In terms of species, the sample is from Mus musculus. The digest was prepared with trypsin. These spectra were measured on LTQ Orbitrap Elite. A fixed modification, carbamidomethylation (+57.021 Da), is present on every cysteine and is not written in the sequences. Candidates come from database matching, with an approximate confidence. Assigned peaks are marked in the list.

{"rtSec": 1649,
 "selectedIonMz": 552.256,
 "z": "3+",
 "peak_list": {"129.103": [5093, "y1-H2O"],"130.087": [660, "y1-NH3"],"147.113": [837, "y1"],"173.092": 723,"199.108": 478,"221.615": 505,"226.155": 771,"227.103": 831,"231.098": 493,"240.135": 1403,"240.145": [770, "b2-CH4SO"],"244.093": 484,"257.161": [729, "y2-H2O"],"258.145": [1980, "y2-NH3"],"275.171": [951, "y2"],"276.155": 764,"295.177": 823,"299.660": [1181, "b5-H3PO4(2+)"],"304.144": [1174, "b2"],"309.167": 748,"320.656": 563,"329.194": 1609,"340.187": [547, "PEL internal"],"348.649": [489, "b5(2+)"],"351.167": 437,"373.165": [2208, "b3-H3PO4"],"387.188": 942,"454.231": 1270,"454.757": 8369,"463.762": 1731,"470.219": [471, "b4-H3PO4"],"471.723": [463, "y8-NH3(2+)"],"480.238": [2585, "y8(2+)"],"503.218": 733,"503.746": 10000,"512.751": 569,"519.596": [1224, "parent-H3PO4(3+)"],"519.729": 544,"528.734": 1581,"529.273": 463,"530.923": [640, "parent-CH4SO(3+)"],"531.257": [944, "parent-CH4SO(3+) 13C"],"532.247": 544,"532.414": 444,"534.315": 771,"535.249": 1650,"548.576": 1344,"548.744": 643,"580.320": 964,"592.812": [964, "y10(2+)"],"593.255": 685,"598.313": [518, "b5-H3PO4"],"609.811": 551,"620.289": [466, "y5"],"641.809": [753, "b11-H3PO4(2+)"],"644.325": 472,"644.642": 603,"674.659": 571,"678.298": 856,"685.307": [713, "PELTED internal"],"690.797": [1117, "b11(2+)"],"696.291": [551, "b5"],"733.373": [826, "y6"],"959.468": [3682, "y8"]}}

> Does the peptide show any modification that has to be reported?
Yes, as follows: oxidation on M2 and phosphorylation on S3.

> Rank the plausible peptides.
RM(+15.99)S(+79.97)PKPELTEDQK (0.99)

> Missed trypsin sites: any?
Missed cleavages: 1; C-terminal to R1.

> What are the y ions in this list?
y1, y2, y5, y6, y8 and y10.

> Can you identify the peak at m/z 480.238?
mz=480.238; ion=y8(2+); description=the last 8 residues (PELTEDQK), charge 2+